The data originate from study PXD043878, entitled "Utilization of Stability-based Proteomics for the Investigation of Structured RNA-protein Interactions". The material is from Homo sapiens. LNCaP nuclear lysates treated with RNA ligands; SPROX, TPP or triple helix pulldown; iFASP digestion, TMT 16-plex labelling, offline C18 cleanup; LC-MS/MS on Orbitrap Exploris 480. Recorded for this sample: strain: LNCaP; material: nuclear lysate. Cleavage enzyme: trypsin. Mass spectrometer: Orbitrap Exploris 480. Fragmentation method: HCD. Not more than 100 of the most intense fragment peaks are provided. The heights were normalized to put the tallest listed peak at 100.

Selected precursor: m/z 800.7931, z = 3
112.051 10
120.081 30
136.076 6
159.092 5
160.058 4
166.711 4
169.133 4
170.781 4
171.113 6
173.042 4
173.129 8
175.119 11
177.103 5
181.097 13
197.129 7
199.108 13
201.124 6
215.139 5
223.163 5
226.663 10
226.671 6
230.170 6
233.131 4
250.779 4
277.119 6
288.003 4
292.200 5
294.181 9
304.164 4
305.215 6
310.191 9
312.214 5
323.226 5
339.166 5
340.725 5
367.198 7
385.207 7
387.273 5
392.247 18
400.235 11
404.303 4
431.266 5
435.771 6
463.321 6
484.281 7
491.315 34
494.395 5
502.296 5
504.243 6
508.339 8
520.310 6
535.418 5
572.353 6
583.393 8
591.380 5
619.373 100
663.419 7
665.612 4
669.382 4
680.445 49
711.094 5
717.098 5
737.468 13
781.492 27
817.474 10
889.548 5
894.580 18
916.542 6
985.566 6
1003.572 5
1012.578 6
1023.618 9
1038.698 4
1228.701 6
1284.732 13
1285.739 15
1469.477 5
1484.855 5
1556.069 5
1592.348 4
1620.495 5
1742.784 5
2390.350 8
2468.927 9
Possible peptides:
#1 (+304.21)-SVQPTVSLGGFEITPPVVLR	99%
Calculated monoisotopic mass: 2399.3749 Da | Cleavages seen: 14 of 19 | Protein match: Nucleophosmin (NPM1, P06748) | Position in protein: 82-101 | Specificity: one end was not made by the enzyme
Labelled peaks: 175.119 y1+, 387.273 y3+, 583.393 y5+, 292.200 y5++, 680.445 y6+, 340.725 y6++, 781.492 y7+, 894.580 y8+, 1023.618 y9+, 1284.732 y12+, 1484.855 y14+, 392.247 b1+, 491.315 b2+, 619.373 b3+, 817.474 b5+, 916.542 b6+, 1003.572 b7+, 663.419 y6-NH3+, 985.566 b7-H2O+, 463.321 a2+, 591.380 a3+, 169.133 PV-CO internal, 171.113 LG internal, 173.129 TV-CO internal, 181.097 PT-H2O internal, 197.129 PV internal, 199.108 PT internal, 201.124 TV internal, 215.139 IT internal, 277.119 FE internal, 294.181 PPV internal, 385.207 PTVS internal, 120.081 immonium F, 305.215 whole tag, 1285.739 y12+ iso1